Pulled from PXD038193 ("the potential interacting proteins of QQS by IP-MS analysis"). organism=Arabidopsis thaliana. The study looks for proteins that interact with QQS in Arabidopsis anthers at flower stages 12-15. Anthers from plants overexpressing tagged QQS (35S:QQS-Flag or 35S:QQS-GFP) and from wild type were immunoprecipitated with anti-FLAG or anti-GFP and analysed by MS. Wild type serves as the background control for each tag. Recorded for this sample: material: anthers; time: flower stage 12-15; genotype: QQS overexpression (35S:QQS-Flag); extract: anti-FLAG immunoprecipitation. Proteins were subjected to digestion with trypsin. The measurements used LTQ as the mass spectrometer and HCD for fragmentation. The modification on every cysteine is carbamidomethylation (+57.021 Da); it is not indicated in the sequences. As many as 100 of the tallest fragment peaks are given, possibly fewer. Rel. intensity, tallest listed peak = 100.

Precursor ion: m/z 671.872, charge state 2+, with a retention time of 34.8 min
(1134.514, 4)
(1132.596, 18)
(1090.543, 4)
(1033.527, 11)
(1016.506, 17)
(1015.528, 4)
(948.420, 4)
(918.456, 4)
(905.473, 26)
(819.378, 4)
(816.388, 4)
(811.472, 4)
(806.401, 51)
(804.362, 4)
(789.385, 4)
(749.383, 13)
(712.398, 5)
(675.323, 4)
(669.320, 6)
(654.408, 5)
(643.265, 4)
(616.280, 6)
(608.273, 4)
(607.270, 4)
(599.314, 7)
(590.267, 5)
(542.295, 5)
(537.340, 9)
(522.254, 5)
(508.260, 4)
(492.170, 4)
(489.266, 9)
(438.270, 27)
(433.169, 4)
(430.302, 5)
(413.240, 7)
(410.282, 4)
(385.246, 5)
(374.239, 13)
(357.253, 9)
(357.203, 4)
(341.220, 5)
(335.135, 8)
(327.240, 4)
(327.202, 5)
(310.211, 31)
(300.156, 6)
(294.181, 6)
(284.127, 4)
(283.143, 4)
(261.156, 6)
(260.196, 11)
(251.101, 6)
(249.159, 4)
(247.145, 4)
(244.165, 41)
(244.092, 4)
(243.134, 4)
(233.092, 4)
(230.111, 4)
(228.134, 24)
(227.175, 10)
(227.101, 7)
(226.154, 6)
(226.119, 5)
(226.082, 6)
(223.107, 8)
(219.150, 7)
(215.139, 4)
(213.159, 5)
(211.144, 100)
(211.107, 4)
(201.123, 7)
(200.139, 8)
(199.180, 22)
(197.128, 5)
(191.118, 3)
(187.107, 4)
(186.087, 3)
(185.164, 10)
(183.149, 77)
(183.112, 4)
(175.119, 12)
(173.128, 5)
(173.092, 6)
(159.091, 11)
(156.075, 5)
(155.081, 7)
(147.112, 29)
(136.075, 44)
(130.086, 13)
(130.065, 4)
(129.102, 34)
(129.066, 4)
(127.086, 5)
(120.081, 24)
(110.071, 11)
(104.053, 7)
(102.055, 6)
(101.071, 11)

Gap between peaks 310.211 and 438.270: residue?
The spacing of 128.059 matches glutamine (Q), whose residue mass is 128.059.

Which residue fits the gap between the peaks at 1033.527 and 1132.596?
The two peaks differ by 99.069; this matches valine (V), residue mass 99.068.

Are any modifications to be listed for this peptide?
No modifications to list.

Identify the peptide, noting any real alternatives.
PLVQVGPYDNLK (confident)

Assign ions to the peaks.
211.144 -> b2, 183.149 -> a2, 806.401 -> y7, 136.075 -> imm Y, 129.102 -> y1-H2O, 310.211 -> b3, 147.112 -> y1, 438.270 -> b4, 905.473 -> y8, 228.134 -> internal-VQ, 1132.596 -> y10, 1016.506 -> y9-NH3, 749.383 -> y6, 374.239 -> y3, 130.086 -> y1-NH3, 1033.527 -> y9, 260.196 -> y2, 101.071 -> imm Q, 185.164 -> internal-LV-CO, 537.340 -> b5, 489.266 -> y4, 200.139 -> internal-VQ-CO, 155.081 -> internal-GP, 213.159 -> internal-LV, 327.202 -> internal-VQV, 341.220 -> internal-LVQ, 127.086 -> internal-GP-CO, 508.260 -> y9-H2O++, 433.169 -> internal-GPYD

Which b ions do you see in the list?
b2, b3, b4 and b5.